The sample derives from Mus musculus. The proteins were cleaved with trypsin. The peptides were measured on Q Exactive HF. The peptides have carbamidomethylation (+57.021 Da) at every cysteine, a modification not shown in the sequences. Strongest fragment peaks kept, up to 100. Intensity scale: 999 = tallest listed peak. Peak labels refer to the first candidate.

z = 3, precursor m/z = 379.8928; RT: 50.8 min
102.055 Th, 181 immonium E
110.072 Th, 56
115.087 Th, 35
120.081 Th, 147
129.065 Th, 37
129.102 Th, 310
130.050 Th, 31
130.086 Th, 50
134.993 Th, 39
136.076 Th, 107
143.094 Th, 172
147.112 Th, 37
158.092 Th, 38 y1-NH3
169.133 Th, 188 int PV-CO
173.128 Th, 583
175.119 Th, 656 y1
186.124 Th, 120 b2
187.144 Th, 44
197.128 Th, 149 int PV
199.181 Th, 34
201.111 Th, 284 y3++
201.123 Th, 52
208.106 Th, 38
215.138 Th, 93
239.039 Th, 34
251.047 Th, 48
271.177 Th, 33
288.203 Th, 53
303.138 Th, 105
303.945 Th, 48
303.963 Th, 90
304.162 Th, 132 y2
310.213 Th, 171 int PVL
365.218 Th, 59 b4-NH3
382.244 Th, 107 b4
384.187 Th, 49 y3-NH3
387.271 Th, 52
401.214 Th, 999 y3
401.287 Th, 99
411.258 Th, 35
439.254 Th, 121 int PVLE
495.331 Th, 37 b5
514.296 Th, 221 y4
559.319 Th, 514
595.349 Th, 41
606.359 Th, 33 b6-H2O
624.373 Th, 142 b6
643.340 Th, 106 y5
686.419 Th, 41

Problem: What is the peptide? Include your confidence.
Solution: GKPVLELPER (prob. 99%)

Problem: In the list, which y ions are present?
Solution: y1, y2, y3, y4 and y5.